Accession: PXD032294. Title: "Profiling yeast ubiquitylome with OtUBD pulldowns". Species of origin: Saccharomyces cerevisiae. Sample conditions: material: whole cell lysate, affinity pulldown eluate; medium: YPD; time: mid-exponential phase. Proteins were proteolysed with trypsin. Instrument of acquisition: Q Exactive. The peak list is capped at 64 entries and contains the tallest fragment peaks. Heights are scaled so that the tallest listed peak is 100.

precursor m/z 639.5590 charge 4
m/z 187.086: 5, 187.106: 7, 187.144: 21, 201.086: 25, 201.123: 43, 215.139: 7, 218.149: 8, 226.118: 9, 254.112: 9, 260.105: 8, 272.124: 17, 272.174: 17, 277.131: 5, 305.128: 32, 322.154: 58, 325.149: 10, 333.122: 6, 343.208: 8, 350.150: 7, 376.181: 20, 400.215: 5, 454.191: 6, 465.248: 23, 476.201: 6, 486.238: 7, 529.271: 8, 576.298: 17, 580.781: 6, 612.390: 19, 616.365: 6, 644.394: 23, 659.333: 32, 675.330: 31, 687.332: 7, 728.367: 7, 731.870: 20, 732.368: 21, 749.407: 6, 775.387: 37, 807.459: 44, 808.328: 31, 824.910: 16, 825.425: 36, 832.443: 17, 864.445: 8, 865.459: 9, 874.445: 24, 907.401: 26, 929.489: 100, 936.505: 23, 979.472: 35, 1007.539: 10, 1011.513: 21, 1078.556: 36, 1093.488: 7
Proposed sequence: KNTSLDC(+45.99)VWISNHHVAQSLNDK, probable
Formula: C108H171N33O35S2
Monoisotopic mass: 2554.2057 Da
Precursor mass error: +0.5 ppm
Matched intensity: 31%
Protein match: Protein DSE1 (DSE1, P40077)
Location: 316-337
Organism: Saccharomyces cerevisiae
Neutral mass: 2554.207 Da
What each peak is: y7 = 775.387, b6 = 659.333, b7 = 808.328, y12^2 = 675.330, b8 = 907.401, y15^2 = 874.445, y13^2 iso1 = 732.368, y9 = 1011.513, y3 = 376.181, y13^2 = 731.870, y5 = 576.298, y14^2 = 824.910, b2-NH3 = 226.118, y6-NH3 = 687.332, internal SNHH = 476.201, internal AQSL = 400.215